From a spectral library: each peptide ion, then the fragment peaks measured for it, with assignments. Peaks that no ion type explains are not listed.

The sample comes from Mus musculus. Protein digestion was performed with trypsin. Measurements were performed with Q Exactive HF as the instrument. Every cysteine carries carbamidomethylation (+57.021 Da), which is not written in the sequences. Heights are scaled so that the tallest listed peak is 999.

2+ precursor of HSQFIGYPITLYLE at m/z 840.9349
110.072   107 "immonium H" | 120.081   112 "immonium F" |
130.050   21 "y1-H2O" | 136.076   470 "immonium Y" |
148.061   135 "y1" | 183.149   117 "internal PI-CO" |
187.144   28 "internal IT-CO" | 197.128   17 "internal IT-H2O" |
198.088   24 "internal SQ-H2O" | 211.145   73 "internal PI" |
215.140   59 "internal IT" | 216.096   17 "internal SQ" |
225.099   49 "b2" | 249.160   210 "internal LY-CO" |
261.145   185 "y2" | 277.156   128 "internal LY" |
294.182   489 "internal PIT-H2O" | 312.190   111 "internal PIT" |
353.155   29 "b3" | 378.201   22 "internal TLY" |
425.276   19 "internal PITL" | 465.726   32 "b8 2+" |
500.226   35 "b4" | 613.316   116 "b5" |
670.336   168 "b6" | 805.402   113 "a7" |
815.381   157 "b7-H2O" | 833.394   999 "b7" |
1043.522   49 "b9" | 1126.562   256 "b10-H2O"
Probability: 0.99

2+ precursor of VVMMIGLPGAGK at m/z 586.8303
104.053   93 "immonium M" | 129.102   421 "y1-H2O" |
130.086   26 "y1-NH3" | 147.113   46 "y1" |
171.149   430 "a2" | 199.144   351 "b2" |
204.136   86 "y2" | 226.119   90 "internal PGA" |
275.172   95 "y3" | 283.139   94 "internal PGAG" |
330.186   120 "b3" | 332.191   66 "y4" |
376.172   21 "internal MMI" | 429.245   999 "y5" |
542.325   44 "y6" | 599.351   152 "y7" |
712.434   125 "y8" | 843.479   23 "y9"
Probability: 0.99

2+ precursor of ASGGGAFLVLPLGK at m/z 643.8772
115.051   19 "internal GG" | 120.081   147 "immonium F" |
129.102   196 "y1-H2O" | 141.066   59 "b2-H2O" |
147.113   54 "y1" | 159.077   72 "b2" |
172.072   53 "internal GGG" | 183.149   127 "internal LP-CO" |
186.124   56 "y2-H2O" | 198.087   64 "b3-H2O" |
204.135   309 "y2" | 211.144   102 "internal LP" |
213.160   48 "internal LV" | 219.112   22 "internal AF" |
233.165   45 "internal FL-CO" | 243.109   45 "internal GGGA" |
259.103   20 "internal SGGG" | 261.161   168 "internal FL" |
268.165   73 "internal PLG" | 312.129   100 "b5-H2O" |
317.219   82 "y3" | 324.227   22 "internal LPL" |
330.140   65 "b5" | 360.227   59 "internal FLV" |
383.168   68 "b6-H2O" | 396.260   76 "y4-H2O" |
414.271   999 "y4" | 527.355   200 "y5" |
530.237   22 "b7-H2O" | 548.248   19 "b7" |
626.423   121 "y6" | 739.504   67 "y7" |
886.575   91 "y8"
Probability: 0.99

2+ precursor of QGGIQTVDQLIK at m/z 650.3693
101.071   705 "a1" | 129.102   833 "y1-H2O" |
130.086   592 "y1-NH3" | 147.113   999 "y1" |
169.061   303 "b2-NH3" | 225.099   144 "b3-H2O" |
226.083   299 "b3-NH3" | 228.135   283 "internal GGI" |
243.109   465 "b3" | 260.197   488 "y2" |
338.183   142 "b4-H2O" | 339.166   177 "b4-NH3" |
343.160   205 "internal VDQ" | 357.178   399 "internal DQL" |
373.279   136 "y3" | 466.239   218 "b5-H2O" |
484.313   180 "y4-NH3" | 501.344   144 "y4" |
616.367   428 "y5" | 666.353   278 "b7-H2O" |
667.348   130 "b7-NH3" | 715.437   197 "y6" |
781.380   465 "b8-H2O" | 816.477   606 "y7" |
909.454   931 "b9-H2O" | 927.519   163 "y8-NH3"
Probability: 0.99

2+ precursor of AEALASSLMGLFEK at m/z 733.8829
102.055   137 "immonium E" | 120.081   531 "immonium F" |
129.103   262 "y1-H2O" | 130.087   78 "y1-NH3" |
147.113   60 "y1" | 157.134   219 "internal AL-CO" |
159.078   86 "internal AS" | 173.093   315 "a2" |
173.130   89 "internal SL-CO" | 185.129   111 "internal AL" |
201.087   999 "b2" | 201.123   126 "internal SL" |
272.124   704 "b3" | 276.156   69 "y2" |
277.119   71 "internal FE" | 423.222   298 "y3" |
593.335   120 "y5" | 724.373   119 "y6" |
1011.520   180 "y9"
Probability: 0.99